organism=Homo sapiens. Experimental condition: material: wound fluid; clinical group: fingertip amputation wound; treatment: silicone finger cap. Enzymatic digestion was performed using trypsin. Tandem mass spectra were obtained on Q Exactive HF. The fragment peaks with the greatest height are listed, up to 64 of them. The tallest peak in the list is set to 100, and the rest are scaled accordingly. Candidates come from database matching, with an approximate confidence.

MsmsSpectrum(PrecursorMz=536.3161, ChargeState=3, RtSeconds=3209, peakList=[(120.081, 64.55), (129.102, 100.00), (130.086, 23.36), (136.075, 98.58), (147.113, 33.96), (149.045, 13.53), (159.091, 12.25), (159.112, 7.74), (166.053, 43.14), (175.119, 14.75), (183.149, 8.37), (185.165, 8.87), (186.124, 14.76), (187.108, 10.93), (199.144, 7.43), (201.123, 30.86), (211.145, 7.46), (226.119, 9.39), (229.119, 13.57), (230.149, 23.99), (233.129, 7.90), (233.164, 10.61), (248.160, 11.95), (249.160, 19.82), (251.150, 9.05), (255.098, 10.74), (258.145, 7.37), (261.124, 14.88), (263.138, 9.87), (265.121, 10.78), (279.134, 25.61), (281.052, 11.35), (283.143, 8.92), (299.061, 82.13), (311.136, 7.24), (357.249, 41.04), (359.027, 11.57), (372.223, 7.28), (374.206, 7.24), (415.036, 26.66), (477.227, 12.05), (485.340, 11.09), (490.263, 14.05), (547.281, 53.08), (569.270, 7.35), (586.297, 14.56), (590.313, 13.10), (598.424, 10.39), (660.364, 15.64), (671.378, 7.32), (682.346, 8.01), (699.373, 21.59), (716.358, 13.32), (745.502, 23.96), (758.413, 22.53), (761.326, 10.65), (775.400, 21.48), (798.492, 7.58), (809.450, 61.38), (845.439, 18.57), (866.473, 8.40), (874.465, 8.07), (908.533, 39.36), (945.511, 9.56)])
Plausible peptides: {"GAK(cam)QSGLYFIKPLK": "55%", "(cam)-GAKQSGLYFIKPLK": "15%"}
Neutral mass: 1605.926 Da
Ion assignments under the best match: 120.081: immonium F | 129.102: y1-H2O | 130.086: y1-NH3 | 136.075: immonium Y | 147.113: y1 | 258.145: internal SGL | 357.249: y3 | 485.340: y4 | 569.270: b6-NH3 | 586.297: b6 | 598.424: y5 | 671.378: a7 | 682.346: b7-NH3 | 699.373: b7 | 745.502: y6